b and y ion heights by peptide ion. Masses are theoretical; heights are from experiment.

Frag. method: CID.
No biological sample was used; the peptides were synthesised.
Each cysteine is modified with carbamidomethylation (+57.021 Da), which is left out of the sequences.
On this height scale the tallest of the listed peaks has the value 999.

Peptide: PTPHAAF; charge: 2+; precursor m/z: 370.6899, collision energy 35
166.09 270 y(1)
199.11 220 b(2)
217.11 60 b(4)(2+)
237.12 190 y(2)
252.63 500 b(5)(2+)
288.15 999 b(6)(2+)
308.16 60 y(3)
433.22 160 b(4)
445.22 30 y(4)
504.26 130 b(5)
542.27 639 y(5)
575.29 190 b(6)
643.32 60 y(6)

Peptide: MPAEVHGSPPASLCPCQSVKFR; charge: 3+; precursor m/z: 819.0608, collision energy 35
300.14 48 b(3)
322.19 32 y(2)
333.16 16 b(6)(2+)
405.18 16 b(8)(2+)
429.18 111 b(4)
450.28 111 y(3)
453.71 32 b(9)(2+)
462.74 32 y(7)(2+)
502.24 63 b(10)(2+)
511.27 396 y(8)(2+)
528.25 174 b(5)
537.76 79 b(11)(2+)
549.35 63 y(4)
581.27 111 b(12)(2+)
591.28 285 y(9)(2+)
636.38 143 y(5)
637.81 206 b(13)(2+)
647.82 127 y(10)(2+)
665.31 270 b(6)
691.34 174 y(11)(2+)
717.83 206 b(14)(2+)
722.33 127 b(7)
726.86 174 y(12)(2+)
764.44 159 y(6)
766.36 222 b(15)(2+)
775.38 587 y(13)(2+)
809.36 349 b(8)
823.91 63 y(14)(2+)
846.37 32 b(16)(2+)
867.43 206 y(15)(2+)
895.94 666 y(16)(2+)
906.41 48 b(9)
910.40 32 b(17)(2+)
924.47 79 y(7)
953.92 48 b(18)(2+)
964.47 999 y(17)(2+)
1003.47 79 b(10)
1014.00 222 y(18)(2+)
1021.52 951 y(8)
1067.50 48 b(20)(2+)
1074.50 79 b(11)
1078.52 333 y(19)(2+)
1114.04 111 y(20)(2+)
1141.03 79 b(21)(2+)
1161.54 63 b(12)
1162.57 143 y(21)(2+)
1181.56 238 y(9)
1274.62 143 b(13)
1294.64 16 y(10)
1381.67 32 y(11)
1434.65 127 b(14)
1452.71 32 y(12)

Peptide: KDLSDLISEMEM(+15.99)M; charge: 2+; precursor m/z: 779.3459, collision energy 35
244.13 20 b(2)
297.09 250 y(2)
357.21 60 b(3)
426.14 180 y(3)
444.25 40 b(4)
501.26 10 b(9)(2+)
557.18 519 y(4)
559.27 160 b(5)
631.30 50 b(11)(2+)
672.36 410 b(6)
686.22 130 y(5)
704.82 290 b(12)(2+)
785.44 999 b(7)
872.47 230 b(8)
886.34 300 y(7)
999.42 130 y(8)
1001.51 490 b(9)
1114.45 70 y(9)
1132.56 280 b(10)
1201.48 60 y(10)
1261.60 280 b(11)
1314.56 20 y(11)
1408.63 20 b(12)

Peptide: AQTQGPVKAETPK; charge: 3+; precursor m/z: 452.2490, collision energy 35
200.10 80 b(2)
429.21 20 b(4)
435.26 120 y(8)(2+)
441.25 999 b(9)(2+)
463.77 20 y(9)(2+)
527.80 40 y(10)(2+)
545.29 10 y(5)
578.32 839 y(11)(2+)
642.35 10 y(12)(2+)

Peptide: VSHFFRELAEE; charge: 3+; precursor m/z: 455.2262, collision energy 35
148.06 90 y(1)
277.10 20 y(2)
348.14 10 y(3)
387.71 10 b(6)(2+)
508.77 90 b(8)(2+)
544.29 300 b(9)(2+)
608.81 999 b(10)(2+)
618.30 20 b(5)